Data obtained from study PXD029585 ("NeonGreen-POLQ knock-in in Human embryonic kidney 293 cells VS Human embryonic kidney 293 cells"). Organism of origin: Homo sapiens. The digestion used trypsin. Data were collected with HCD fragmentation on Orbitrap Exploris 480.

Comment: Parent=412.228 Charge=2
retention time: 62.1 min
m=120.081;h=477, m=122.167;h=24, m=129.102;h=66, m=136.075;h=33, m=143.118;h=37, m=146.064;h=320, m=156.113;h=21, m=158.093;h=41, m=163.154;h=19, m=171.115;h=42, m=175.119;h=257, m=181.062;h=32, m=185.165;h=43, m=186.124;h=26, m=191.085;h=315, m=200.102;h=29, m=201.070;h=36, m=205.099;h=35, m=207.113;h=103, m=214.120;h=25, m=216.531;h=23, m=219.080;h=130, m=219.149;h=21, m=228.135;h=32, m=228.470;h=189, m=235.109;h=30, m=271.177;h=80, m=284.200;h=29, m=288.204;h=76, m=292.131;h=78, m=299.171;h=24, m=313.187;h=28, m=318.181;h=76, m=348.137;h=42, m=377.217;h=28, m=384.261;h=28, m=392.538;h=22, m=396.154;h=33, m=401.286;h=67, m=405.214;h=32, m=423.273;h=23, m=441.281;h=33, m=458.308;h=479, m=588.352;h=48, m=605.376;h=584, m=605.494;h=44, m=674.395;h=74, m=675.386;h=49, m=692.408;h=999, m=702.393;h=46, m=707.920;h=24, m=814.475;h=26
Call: MSFGLLR, confident, 99%
Modified residues: none
Matched intensity: 78%
Bond coverage: 6 of 6
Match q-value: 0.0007
Source protein: Essential MCU regulator, mitochondrial (SMDT1, Q9H4I9)
Protein's organism: Homo sapiens
Precursor neutral mass: 822.441 Da
Order taken from the database: none
Fragment assignments: 175.119 (y1), 288.204 (y2), 401.286 (y3), 458.308 (y4), 605.376 (y5), 692.408 (y6), 219.080 (b2), 158.093 (y1-NH3), 271.177 (y2-NH3), 384.261 (y3-NH3), 441.281 (y4-NH3), 588.352 (y5-NH3), 674.395 (y6-H2O), 675.386 (y6-NH3), 201.070 (b2-H2O), 348.137 (b3-H2O), 191.085 (a2), 143.118 (int(GL-CO)), 171.115 (int(GL)), 205.099 (int(FG)), 207.113 (int(SF-CO)), 235.109 (int(SF)), 292.131 (int(SFG)), 318.181 (int(FGL)), 405.214 (int(SFGL)), 120.081 (immonium F)